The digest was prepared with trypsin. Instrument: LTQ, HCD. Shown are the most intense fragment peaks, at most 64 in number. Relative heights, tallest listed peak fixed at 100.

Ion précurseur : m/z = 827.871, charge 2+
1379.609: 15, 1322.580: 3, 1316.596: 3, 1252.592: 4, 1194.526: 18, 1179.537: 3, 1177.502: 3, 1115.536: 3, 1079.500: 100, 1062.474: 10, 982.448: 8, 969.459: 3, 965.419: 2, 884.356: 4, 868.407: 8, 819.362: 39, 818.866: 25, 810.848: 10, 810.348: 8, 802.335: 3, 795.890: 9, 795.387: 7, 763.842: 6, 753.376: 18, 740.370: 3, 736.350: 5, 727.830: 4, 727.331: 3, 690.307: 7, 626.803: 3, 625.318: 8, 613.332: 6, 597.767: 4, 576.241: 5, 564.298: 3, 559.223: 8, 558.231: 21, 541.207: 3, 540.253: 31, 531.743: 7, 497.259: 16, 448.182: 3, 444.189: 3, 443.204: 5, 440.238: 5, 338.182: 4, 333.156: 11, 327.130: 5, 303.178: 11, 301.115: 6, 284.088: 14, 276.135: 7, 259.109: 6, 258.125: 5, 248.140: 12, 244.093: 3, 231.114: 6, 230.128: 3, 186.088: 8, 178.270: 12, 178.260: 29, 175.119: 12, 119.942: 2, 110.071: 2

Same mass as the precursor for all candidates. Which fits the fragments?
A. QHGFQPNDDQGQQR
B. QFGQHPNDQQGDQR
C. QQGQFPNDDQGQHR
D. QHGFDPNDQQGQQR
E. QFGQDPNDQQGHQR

Answer: E

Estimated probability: 99%
Annotation:
110.071  imm(H)
175.119  y1
186.088  int GQ
244.093  int QD
248.140  a2
258.125  b2-H2O
259.109  b2-NH3
276.135  b2
301.115  int GQD
303.178  y2
327.130  int DPN
333.156  b3
440.238  y3
443.204  b4-H2O
444.189  b4-NH3
448.182  int FGQD
497.259  y4
531.743  y9-NH3²⁺
540.253  y9²⁺
558.231  b5-H2O
576.241  b5
597.767  y10²⁺
625.318  y5
690.307  y12²⁺
736.350  y6-NH3
753.376  y6
763.842  y13²⁺
818.866  precursor-H2O²⁺
819.362  precursor-NH3²⁺
868.407  y7
884.356  b8-H2O
965.419  y8-NH3
982.448  y8
1062.474  y9-NH3
1079.500  y9
1177.502  y10-NH3
1194.526  y10
1322.580  y11
1379.609  y12